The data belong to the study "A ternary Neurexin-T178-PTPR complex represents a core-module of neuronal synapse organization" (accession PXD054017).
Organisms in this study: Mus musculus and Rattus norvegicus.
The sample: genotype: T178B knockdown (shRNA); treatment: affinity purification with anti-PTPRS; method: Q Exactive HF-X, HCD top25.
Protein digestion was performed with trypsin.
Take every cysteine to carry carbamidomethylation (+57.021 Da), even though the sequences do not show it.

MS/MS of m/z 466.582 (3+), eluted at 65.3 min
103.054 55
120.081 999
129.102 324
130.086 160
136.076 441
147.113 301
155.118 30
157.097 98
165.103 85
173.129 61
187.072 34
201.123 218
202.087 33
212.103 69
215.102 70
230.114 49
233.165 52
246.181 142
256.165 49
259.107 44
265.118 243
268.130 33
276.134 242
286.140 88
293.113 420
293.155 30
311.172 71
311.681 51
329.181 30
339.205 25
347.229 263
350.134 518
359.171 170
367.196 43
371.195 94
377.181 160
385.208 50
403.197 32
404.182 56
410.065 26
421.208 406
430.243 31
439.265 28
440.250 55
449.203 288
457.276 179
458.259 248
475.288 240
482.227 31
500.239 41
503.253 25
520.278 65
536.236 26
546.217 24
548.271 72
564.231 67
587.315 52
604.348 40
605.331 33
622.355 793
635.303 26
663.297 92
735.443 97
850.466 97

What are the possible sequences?
1. YEGVVDIFQTVK	0.99

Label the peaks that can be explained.
| m/z | ion |
|---|---|
| 120.081 | imm F |
| 129.102 | y1-H2O |
| 130.086 | y1-NH3 |
| 136.076 | imm Y |
| 147.113 | y1 |
| 157.097 | int GV |
| 173.129 | int TV-CO |
| 187.072 | int EG |
| 201.123 | int TV |
| 212.103 | int QT-H2O |
| 215.102 | int VD |
| 230.114 | int QT |
| 246.181 | y2 |
| 256.165 | int GVV |
| 265.118 | a2 |
| 268.130 | int EGV-H2O |
| 276.134 | int FQ |
| 286.140 | int EGV |
| 293.113 | b2 |
| 311.172 | int QTV-H2O |
| 311.681 | y5++ |
| 329.181 | int QTV |
| 347.229 | y3 |
| 350.134 | b3 |
| 359.171 | int FQT-H2O |
| 371.195 | int GVVD |
| 377.181 | int FQT |
| 385.208 | int EGVV |
| 421.208 | a4 |
| 449.203 | b4 |
| 457.276 | y4-H2O |
| 458.259 | y4-NH3 |
| 475.288 | y4 |
| 520.278 | a5 |
| 548.271 | b5 |
| 604.348 | y5-H2O |
| 605.331 | y5-NH3 |
| 622.355 | y5 |
| 635.303 | a6 |
| 663.297 | b6 |
| 735.443 | y6 |
| 850.466 | y7 |